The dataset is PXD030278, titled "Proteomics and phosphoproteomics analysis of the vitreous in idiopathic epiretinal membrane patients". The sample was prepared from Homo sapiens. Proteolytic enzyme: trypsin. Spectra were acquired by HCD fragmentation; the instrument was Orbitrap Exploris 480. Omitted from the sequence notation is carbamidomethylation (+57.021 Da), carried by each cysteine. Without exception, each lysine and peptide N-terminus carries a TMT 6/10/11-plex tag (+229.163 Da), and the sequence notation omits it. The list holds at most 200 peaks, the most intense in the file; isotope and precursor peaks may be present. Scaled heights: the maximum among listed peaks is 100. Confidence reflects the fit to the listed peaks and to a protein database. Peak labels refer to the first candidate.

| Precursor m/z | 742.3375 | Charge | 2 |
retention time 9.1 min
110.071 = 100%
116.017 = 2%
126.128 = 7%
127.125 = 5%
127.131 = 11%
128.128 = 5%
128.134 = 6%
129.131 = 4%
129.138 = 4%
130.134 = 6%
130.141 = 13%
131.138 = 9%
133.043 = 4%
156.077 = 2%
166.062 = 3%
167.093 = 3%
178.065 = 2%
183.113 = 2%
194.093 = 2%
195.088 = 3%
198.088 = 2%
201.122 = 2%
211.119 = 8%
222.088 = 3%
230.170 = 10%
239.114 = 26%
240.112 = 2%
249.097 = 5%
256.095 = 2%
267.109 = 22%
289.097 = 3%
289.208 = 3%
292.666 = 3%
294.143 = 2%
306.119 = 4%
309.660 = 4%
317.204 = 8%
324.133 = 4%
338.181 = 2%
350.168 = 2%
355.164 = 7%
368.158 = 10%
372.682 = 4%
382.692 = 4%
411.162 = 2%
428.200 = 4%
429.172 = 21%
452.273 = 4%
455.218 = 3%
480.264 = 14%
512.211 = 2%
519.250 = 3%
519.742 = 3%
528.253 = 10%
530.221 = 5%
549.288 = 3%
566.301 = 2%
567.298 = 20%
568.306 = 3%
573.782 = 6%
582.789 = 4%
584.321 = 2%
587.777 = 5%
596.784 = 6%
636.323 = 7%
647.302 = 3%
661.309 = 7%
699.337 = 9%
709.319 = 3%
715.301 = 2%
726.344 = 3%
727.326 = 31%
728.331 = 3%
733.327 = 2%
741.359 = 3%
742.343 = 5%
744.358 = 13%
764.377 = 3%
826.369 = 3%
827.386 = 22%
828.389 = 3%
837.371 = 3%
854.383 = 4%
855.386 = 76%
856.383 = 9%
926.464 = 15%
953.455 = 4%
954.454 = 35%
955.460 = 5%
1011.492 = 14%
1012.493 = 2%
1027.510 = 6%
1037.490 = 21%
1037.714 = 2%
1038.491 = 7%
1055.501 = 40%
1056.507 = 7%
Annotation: 110.07: imm(H), 126.13: reporter, 127.13: reporter, 127.13: reporter, 128.13: reporter, 128.13: reporter, 129.13: reporter, 129.14: reporter, 130.13: reporter, 130.14: reporter, 131.14: reporter, 133.04: imm(C(cam)), 183.11: internal-VT-H2O, 201.12: internal-VT, 211.12: internal-TH-CO, 230.17: whole tag, 239.11: internal-TH, 249.10: internal-HE-H2O, 267.11: internal-HE, 289.10: internal-CQ, 289.21: a1, 317.20: b1, 338.18: internal-VTH, 368.16: internal-THE, 411.16: y4-H2O, 429.17: y4, 452.27: a2, 480.26: b2, 512.21: y5-H2O, 530.22: y5, 549.29: b3-H2O, 567.30: b3, 568.31: b3 isotope, 587.78: b8-H2O^2, 596.78: b8^2, 661.31: b9^2, 699.34: a4, 709.32: b4-H2O, 727.33: b4, 728.33: b4 isotope, 733.33: precursor-H2O^2, 827.39: a5, 828.39: a5 isotope, 837.37: b5-H2O, 855.39: b5, 856.38: b5 isotope, 926.46: a6, 954.45: b6, 955.46: b6 isotope, 1027.51: a7, 1037.49: b7-H2O, 1038.49: b7-H2O isotope, 1055.50: b7, 1056.51: b7 isotope
Likeliest peptide: SYSCQVTHEGS
P(correct): 0.99
Competing matches: none found
Elemental formula: C58[13C]4H95N16[15N]O23S
Explained intensity: 80%
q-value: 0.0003
Neutral mass: 1482.660 Da
Residues the ladder does not order: G10-S11